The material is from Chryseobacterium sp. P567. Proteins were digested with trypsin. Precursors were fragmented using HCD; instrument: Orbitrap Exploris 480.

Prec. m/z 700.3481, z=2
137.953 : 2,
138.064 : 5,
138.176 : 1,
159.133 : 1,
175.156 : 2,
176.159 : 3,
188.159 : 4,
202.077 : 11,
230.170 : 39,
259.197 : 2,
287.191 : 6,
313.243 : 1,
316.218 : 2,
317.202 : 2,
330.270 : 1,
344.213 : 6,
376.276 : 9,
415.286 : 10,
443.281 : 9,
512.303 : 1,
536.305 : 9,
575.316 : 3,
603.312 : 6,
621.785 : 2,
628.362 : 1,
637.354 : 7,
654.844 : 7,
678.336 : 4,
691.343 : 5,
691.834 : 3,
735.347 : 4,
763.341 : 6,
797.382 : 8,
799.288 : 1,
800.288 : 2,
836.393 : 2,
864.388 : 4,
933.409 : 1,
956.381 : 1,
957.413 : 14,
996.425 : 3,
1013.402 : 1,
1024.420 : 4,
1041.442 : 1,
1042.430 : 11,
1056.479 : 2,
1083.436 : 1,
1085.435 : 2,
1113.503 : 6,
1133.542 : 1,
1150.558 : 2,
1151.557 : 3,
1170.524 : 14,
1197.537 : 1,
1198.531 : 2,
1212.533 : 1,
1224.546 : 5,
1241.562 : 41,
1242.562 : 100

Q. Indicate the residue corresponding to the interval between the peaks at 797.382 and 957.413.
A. With a residue mass of 160.031, cysteine (C) with carbamidomethylation matches the gap of 160.031.

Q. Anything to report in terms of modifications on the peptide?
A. Yes, the following: a TMT 6/10/11-plex tag on the N-terminus, carbamidomethylation on C4, carbamidomethylation on C5, carbamidomethylation on C7 and a TMT 6/10/11-plex tag on K8.

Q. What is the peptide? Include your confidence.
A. [+229.1629]-GGVC[+57.0215]C[+57.0215]TC[+57.0215]K[+229.1629] (prob. 0.99)

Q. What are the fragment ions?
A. 376.28 = y1 | 536.31 = y2 | 637.35 = y3 | 797.38 = y4 | 957.41 = y5 | 1056.48 = y6 | 1113.50 = y7 | 287.19 = b1 | 344.21 = b2 | 443.28 = b3 | 603.31 = b4 | 763.34 = b5 | 864.39 = b6 | 1024.42 = b7 | 259.20 = a1 | 316.22 = a2 | 415.29 = a3 | 575.32 = a4 | 735.35 = a5 | 836.39 = a6 | 996.43 = a7 | 691.34 = prec-H2O^2 | 691.83 = prec-NH3^2 | 230.17 = intact tag

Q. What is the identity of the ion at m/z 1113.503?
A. Assignment for m/z 1113.503: y7, i.e. the last 7 residues (GVCCTCK), charge 1+.